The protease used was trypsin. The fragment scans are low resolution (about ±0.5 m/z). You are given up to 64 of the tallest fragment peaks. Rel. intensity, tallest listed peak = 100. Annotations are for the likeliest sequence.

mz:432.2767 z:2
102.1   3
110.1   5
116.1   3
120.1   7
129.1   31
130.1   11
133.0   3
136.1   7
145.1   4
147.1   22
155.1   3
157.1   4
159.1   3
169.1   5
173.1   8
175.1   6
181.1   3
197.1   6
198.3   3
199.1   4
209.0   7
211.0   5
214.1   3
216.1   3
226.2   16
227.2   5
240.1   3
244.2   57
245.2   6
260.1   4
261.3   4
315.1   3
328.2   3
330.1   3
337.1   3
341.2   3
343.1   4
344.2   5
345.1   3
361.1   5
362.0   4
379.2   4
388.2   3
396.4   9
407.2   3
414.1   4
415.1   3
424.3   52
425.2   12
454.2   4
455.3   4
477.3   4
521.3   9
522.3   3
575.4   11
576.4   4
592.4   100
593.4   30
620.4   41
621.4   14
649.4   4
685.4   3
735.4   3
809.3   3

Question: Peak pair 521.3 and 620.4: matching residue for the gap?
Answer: Gap: 99.1 | Match: valine (V) | Residue mass: 99.1

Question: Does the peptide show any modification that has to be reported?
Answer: No, nothing to report.

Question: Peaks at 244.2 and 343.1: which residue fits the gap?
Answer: Delta = 98.9; match: valine (V) (residue mass 99.1).

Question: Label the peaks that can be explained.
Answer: 592.4 a6+, 244.2 y2+, 424.3 b4+, 620.4 b6+, 129.1 a1+, 147.1 y1+, 226.2 y2-H2O+, 621.4 b6+ iso1, 425.2 b4+ iso1, 521.3 b5+, 197.1 b2-NH3+, 343.1 y3+, 214.1 b2+, 522.3 b5+ iso1, 407.2 b4-NH3+

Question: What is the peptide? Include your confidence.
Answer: RGPLPVPK
ID confidence: very high

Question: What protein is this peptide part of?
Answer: Proline-serine-threonine phosphatase-interacting protein 2 (Pstpip2, Q99M15), residues 308 to 315.